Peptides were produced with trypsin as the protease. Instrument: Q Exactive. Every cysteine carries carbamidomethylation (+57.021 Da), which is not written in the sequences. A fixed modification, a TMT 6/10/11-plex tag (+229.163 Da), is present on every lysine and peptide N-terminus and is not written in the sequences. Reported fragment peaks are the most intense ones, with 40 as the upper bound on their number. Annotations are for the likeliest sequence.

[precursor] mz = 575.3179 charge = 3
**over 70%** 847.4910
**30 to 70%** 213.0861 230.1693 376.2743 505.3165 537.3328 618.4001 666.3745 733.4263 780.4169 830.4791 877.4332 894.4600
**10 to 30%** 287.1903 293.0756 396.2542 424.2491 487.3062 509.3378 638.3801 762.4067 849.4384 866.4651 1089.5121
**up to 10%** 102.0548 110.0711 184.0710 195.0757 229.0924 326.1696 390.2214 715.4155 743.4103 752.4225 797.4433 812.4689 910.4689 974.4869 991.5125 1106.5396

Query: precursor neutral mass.
From (m/z − 1.00728) × 3 we get 1722.932 Da.

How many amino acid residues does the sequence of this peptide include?
It contains 11 residues.

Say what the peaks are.
y(1) at 376.27, y(2) at 505.32, y(3) at 618.40, y(4) at 733.43, y(5) at 830.48, b(1) at 287.19, b(2) at 424.25, b(3) at 537.33, b(4) at 666.37, b(5) at 780.42, b(6) at 894.46, b(7) at 991.51, b(8) at 1106.54, y(2)-H2O at 487.31, y(4)-H2O at 715.42, y(5)-H2O at 812.47, b(5)-H2O at 762.41, b(6)-NH3 at 877.43, b(7)-NH3 at 974.49, b(8)-NH3 at 1089.51, a(2) at 396.25, a(3) at 509.34, a(4) at 638.38, a(5) at 752.42, a(6) at 866.47, int. PD at 213.09, int. NN at 229.09, int. PDL at 326.17, immonium E at 102.05, immonium H at 110.07, tag ion at 230.17

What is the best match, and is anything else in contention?
GHLENNPDLEK
Confidence: 99%

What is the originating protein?
60S acidic ribosomal protein P0 (NEMVEDRAFT_v1g237425, A7SQ36), residues 67 to 77.